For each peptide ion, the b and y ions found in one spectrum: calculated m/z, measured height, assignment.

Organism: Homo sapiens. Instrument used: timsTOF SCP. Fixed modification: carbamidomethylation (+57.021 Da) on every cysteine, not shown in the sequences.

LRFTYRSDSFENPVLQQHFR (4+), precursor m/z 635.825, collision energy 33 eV
322.187 27 y2
414.727 38 y6(2+)
459.246 62 y3
464.262 48 y7(2+)
512.788 32 y8(2+)
520.270 41 b8(2+)
563.786 34 b9(2+)
569.809 38 y9(2+)
587.305 6 y4
637.320 44 b10(2+)
701.841 33 b11(2+)
715.363 57 y5
758.863 100 b12(2+)
828.448 42 y6
856.923 35 b14(2+)
913.465 35 b15(2+)
927.516 43 y7
977.495 28 b16(2+)
1024.569 26 y8

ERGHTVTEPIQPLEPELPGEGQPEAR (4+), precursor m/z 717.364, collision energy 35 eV
246.156 16 y2
286.151 24 b2
340.677 25 b6(2+)
455.723 30 b8(2+)
470.728 100 y9(2+)
472.251 13 y4
480.231 11 b4
504.249 30 b9(2+)
527.270 33 y10(2+)
560.791 31 b10(2+)
581.279 7 b5
600.310 31 y5
624.820 86 b11(2+)
640.318 31 y12(2+)
657.331 34 y6
673.347 23 b12(2+)
680.347 24 b6
729.889 26 b13(2+)
781.395 23 b7
786.374 9 y7
794.410 85 b14(2+)
809.907 34 y15(2+)
842.936 13 b15(2+)
843.396 30 y8
907.458 19 b16(2+)
910.438 31 b8
940.448 67 y9
964.000 13 b17(2+)
1007.490 16 b9
1053.532 18 y10
1120.575 32 b10
1182.575 12 y11
1248.633 25 b11
1279.628 24 y12
1587.812 14 b14

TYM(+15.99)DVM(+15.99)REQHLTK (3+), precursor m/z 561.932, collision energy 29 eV
248.160 56 y2
265.118 54 b2
361.245 96 y3
456.257 82 y7(2+)
498.303 76 y4
529.718 13 b8(2+)
529.774 69 y8(2+)
579.308 88 y9(2+)
636.822 100 y10(2+)
662.276 50 b10(2+)
710.340 75 y11(2+)
769.342 67 b12(2+)
773.284 40 b6
791.871 63 y12(2+)

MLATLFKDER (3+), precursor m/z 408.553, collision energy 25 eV
245.132 28 b2
347.680 42 y5(2+)
404.222 100 y6(2+)
417.217 43 b4
547.283 30 y4
694.352 81 y5
807.436 26 y6

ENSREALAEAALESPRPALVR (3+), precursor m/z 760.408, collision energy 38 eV
436.217 88 b8(2+)
448.277 27 y8(2+)
512.799 88 y9(2+)
536.257 88 b10(2+)
555.361 75 y5
616.269 48 b5
628.318 100 b12(2+)
640.378 86 y12(2+)
736.355 41 b14(2+)
740.418 43 y14(2+)
832.478 18 y16(2+)
862.932 40 b16(2+)
895.547 61 y8
946.977 81 b18(2+)
1053.053 84 b20(2+)
1071.506 37 b10
1142.544 62 b11

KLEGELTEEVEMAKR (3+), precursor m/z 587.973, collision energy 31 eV
303.214 82 y2
367.205 99 y6(2+)
371.229 16 b3
374.251 58 y3
505.292 62 y4
515.259 56 b9(2+)
546.771 92 y9(2+)
557.293 41 b5
603.313 79 y10(2+)
634.334 94 y5
670.377 56 b6
696.345 69 y12(2+)
733.403 100 y6
760.867 91 y13(2+)
771.425 34 b7
817.409 68 y14(2+)
862.445 26 y7
900.467 36 b8
991.488 45 y8
1029.510 36 b9
1092.535 46 y9

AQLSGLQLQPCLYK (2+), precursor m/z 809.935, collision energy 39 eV
313.187 46 b3
400.219 28 b4
423.260 41 y3
457.241 42 b5
570.325 51 b6
583.291 41 y4
680.344 100 y5
698.383 37 b7
808.402 55 y6
811.467 28 b8
921.486 30 y7
939.526 36 b9
1049.545 44 y8
1162.629 37 y9
1196.609 47 b11
1219.650 26 y10
1306.682 34 y11
1419.766 27 y12

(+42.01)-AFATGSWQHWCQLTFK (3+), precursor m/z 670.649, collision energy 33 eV
514.733 100 b9(2+)
560.274 97 y8(2+)
789.370 72 y12(2+)
796.402 71 y6
891.400 8 b8
932.417 42 b15(2+)
982.482 70 y7
1028.458 33 b9

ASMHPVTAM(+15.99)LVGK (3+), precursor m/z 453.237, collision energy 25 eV
303.203 54 y3
312.152 58 b6(2+)
416.287 44 y4
534.797 37 y10(2+)
563.322 38 y5
600.317 66 y11(2+)
623.297 59 b6
634.359 69 y6
643.833 100 y12(2+)
724.345 42 b7
795.382 59 b8
931.528 50 y9

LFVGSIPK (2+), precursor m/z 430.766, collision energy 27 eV
244.166 67 y2
357.250 52 y3
501.303 65 y5
600.372 100 y6
747.440 28 y7

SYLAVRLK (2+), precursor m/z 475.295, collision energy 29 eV
251.103 38 b2
260.197 22 y2
364.187 23 b3
416.298 38 y3
435.224 16 b4
515.366 32 y4
586.404 57 y5
690.393 22 b6
699.488 100 y6
803.477 13 b7

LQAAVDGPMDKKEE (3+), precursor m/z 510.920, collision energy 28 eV
242.150 6 b2
277.103 19 y2
313.187 14 b3
384.224 32 b4
405.198 32 y3
438.710 29 y7(2+)
467.221 51 y8(2+)
483.293 24 b5
524.734 100 y9(2+)
533.293 46 y4
574.269 24 y10(2+)
598.320 17 b6
609.787 22 y11(2+)
645.306 48 y12(2+)
648.320 12 y5
709.335 9 y13(2+)
779.360 6 y6
876.413 23 y7
933.435 42 y8
1048.462 33 y9
1147.530 22 y10

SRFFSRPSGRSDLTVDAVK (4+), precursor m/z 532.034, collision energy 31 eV
317.218 100 y3
391.209 96 b3
538.277 63 b4
625.309 74 b5
632.361 54 y6
745.445 25 y7
878.463 47 b7
904.956 61 b16(2+)
940.474 92 b17(2+)